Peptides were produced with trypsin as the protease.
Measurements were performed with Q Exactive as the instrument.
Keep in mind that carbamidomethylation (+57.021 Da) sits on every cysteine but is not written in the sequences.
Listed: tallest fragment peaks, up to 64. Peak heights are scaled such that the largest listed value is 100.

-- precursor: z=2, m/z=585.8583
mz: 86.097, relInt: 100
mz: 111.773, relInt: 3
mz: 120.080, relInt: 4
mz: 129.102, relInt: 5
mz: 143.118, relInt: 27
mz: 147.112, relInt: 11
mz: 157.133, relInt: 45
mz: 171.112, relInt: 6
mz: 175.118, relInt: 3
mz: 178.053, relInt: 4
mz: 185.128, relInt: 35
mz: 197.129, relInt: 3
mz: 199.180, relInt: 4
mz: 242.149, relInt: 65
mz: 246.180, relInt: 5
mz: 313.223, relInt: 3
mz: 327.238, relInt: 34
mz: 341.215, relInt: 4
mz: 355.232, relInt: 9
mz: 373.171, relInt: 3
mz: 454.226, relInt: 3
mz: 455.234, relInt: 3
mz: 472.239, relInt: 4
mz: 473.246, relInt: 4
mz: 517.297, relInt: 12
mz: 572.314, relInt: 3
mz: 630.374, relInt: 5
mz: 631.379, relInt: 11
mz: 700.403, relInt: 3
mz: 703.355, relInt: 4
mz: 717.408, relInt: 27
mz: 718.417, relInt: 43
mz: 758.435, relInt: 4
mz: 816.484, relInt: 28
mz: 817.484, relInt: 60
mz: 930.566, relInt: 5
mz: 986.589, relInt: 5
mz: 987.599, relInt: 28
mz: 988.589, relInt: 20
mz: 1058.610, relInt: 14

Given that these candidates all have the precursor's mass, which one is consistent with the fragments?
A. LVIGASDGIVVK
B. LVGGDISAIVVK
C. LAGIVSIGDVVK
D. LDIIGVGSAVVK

C = LAGIVSIGDVVK.

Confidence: confident
Peak identities: 86.10 L/I immonium, 242.15 b3, 157.13 a2, 185.13 b2, 327.24 y3-H2O, 816.48 y8, 717.41 y7, 143.12 internal-GI-CO, 517.30 y5, 147.11 y1, 355.23 b4, 171.11 internal-GI, 129.10 y1-H2O, 986.59 y10, 630.37 y6, 246.18 y2, 341.22 internal-AGIV, 373.17 internal-SIGD